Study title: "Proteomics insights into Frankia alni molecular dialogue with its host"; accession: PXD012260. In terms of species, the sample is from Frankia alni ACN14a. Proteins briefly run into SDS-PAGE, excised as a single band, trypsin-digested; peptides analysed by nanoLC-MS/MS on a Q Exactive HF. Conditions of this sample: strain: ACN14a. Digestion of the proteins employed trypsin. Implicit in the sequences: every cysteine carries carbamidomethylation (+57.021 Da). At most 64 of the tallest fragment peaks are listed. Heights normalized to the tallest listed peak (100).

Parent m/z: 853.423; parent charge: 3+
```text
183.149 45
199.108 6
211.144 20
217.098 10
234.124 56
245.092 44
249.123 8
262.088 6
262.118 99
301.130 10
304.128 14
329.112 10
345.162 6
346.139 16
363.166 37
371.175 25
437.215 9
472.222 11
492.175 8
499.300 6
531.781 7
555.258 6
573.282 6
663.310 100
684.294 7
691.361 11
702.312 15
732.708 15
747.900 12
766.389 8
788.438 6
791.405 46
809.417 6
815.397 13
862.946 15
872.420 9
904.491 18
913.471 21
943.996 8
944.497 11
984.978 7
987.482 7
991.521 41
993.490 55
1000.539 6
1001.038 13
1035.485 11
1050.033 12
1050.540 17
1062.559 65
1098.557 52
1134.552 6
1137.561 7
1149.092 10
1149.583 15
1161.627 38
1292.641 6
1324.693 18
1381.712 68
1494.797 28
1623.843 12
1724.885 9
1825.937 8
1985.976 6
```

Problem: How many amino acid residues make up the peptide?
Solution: 22 residues.

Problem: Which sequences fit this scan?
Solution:
1. NFTPICTTELGYVASIKPEFDR [firm, 99%]

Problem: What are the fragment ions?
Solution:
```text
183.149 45 internal PI-CO
199.108 6 internal TP
211.144 20 internal PI
217.098 10 unknown
234.124 56 a2
245.092 44 b2-NH3
249.123 8 internal FT
262.088 6 internal CT
262.118 99 b2
301.130 10 unknown
304.128 14 unknown
329.112 10 unknown
345.162 6 unknown
346.139 16 b3-NH3
363.166 37 b3
371.175 25 internal PIC
437.215 9 y3
472.222 11 internal TPIC
492.175 8 internal CTTE
499.300 6 unknown
531.781 7 y9^2+
555.258 6 unknown
573.282 6 unknown
663.310 100 y5
684.294 7 unknown
691.361 11 y12^2+
702.312 15 internal PICTTE
732.708 15 y19^3+
747.900 12 y13^2+
766.389 8 y20^3+
788.438 6 unknown
791.405 46 y6
809.417 6 unknown
815.397 13 unknown
862.946 15 y15^2+
872.420 9 unknown
904.491 18 y7
913.471 21 y16^2+
943.996 8 unknown
944.497 11 unknown
984.978 7 y17-NH3^2+
987.482 7 unknown
991.521 41 y8
993.490 55 y17^2+
1000.539 6 unknown
1001.038 13 unknown
1035.485 11 unknown
1050.033 12 y18^2+
1050.540 17 y18^2+ isotope
1062.559 65 y9
1098.557 52 y19^2+
1134.552 6 unknown
1137.561 7 unknown
1149.092 10 unknown
1149.583 15 unknown
1161.627 38 y10
1292.641 6 unknown
1324.693 18 y11
1381.712 68 y12
1494.797 28 y13
1623.843 12 y14
1724.885 9 y15
1825.937 8 y16
1985.976 6 y17
```